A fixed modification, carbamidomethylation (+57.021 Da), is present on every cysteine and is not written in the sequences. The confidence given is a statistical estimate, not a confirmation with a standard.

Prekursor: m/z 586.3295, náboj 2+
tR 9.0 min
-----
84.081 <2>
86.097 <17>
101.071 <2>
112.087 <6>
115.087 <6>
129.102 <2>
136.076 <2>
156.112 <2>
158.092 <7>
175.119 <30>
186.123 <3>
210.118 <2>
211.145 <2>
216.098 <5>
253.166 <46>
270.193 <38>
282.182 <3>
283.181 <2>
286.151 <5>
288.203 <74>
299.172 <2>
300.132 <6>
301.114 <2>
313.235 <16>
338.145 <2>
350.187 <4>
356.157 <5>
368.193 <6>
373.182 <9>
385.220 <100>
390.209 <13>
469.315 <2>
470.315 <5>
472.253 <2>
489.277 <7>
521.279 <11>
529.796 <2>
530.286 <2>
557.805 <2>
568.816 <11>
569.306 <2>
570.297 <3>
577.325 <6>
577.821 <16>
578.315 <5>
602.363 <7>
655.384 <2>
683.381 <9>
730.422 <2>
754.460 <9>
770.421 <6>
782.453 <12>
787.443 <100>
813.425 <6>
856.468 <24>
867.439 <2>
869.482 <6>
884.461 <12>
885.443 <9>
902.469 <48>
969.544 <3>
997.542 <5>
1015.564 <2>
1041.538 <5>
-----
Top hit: LRDGQLVSQR
P(correct): 0.99
Modified residues: none
Elemental formula: C48H86N18O16
Calculated mass: 1170.6469 Da
Error: -2.1 ppm
Explained intensity: 74%
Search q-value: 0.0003
From protein: Prolyl hydroxylase EGLN2 (EGLN2, Q96KS0)
Residues: 219-228
Precursor neutral mass: 1170.644 Da
Assigned peaks: 86.097 -> Imm-L/I, 101.071 -> Imm-Q, 112.087 -> Imm-R-NH3, 158.092 -> y1-NH3, 175.119 -> y1, 216.098 -> internal-SQ, 253.166 -> b2-NH3, 270.193 -> b2, 286.151 -> y2-NH3, 299.172 -> internal-GQL, 301.114 -> internal-DGQ, 368.193 -> b3-NH3, 373.182 -> y3-NH3, 385.220 -> b3, 390.209 -> y3, 472.253 -> y4-NH3, 489.277 -> y4, 521.279 -> y9-NH3^2+, 570.297 -> b5, 577.325 -> precursor-H2O^2+, 577.821 -> precursor-NH3^2+, 602.363 -> y5, 655.384 -> a6, 683.381 -> b6, 730.422 -> y6, 754.460 -> a7, 770.421 -> y7-NH3, 782.453 -> b7, 787.443 -> y7, 869.482 -> b8, 884.461 -> y8-H2O, 885.443 -> y8-NH3, 902.469 -> y8, 969.544 -> a9, 997.542 -> b9, 1041.538 -> y9-NH3

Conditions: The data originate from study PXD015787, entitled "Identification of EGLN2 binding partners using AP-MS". Organism of origin: Homo sapiens. Recorded for this sample: material: cell lysate GST pull-down; extract: GST affinity purification, tryptic peptides. Proteolysis: trypsin. How were the spectra acquired? On Q Exactive, using HCD.